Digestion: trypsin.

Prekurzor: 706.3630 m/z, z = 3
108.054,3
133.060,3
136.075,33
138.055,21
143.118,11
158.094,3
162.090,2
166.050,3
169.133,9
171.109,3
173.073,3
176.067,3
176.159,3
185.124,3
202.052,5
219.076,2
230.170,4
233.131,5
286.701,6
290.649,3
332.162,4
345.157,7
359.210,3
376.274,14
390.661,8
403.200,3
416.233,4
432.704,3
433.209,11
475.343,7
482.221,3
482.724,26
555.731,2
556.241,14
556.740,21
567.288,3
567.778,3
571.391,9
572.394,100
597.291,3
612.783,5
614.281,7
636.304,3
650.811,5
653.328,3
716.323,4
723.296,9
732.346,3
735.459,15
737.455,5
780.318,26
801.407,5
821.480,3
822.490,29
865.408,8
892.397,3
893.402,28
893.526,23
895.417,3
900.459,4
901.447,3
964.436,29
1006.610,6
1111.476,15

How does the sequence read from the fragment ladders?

The precursor m/z of 706.3630 at charge 3+ translates to a neutral mass of 2116.067 Da.

y series from the C-terminal end, starting value H2O + H+ (19.018):
y1 376.274: +357.256 = K(+229.16)
y2 475.343: +99.069 = V
y3 572.394: +97.051 = P
y4 735.459: +163.065 = Y
y5 822.490: +87.031 = S
y6 893.526: +71.036 = A
y7 1006.610: +113.084 = L/I
Last y ion to MH+: 1110.46 = residues not identified by this step

b ions read from the N-terminal end; the starting point is a proton (1.007):
b1 359.210: +358.203 = E with the terminal +229.16
b2 416.233: +57.023 = G
b4 723.296: +307.063 = a gap (could be C(+57.02) + M(+15.99), in either order)
b5 780.318: +57.022 = G
b6 893.402: +113.084 = L/I
b7 964.436: +71.034 = A
b8 1111.476: +147.040 = M(+15.99)

What the steps support is (tmt)-EG{307.063}GLAM(ox)LASYPVK(tmt); they leave the rest open. L = Leu or Ile.

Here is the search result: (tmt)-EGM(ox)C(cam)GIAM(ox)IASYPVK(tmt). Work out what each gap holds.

M(ox)C(cam) weighs 307.066, for the gap of 307.063.
Whole peptide: calculated 2116.077 Da, measured 2116.067.

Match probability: 99%
Assigned peaks: y1 (376.274); y2 (475.343); y3 (572.394); y3++ (286.701); y4 (735.459); y5 (822.490); y6 (893.526); y7 (1006.610); b1 (359.210); b2 (416.233); b4 (723.296); b5 (780.318); b6 (893.402); b7 (964.436); b8 (1111.476); b5-CH4SO (716.323); a6 (865.408); int. IAM(ox) (332.162); int. AM(ox)IA (403.200); imm(Y) (136.075); tag ion (230.170)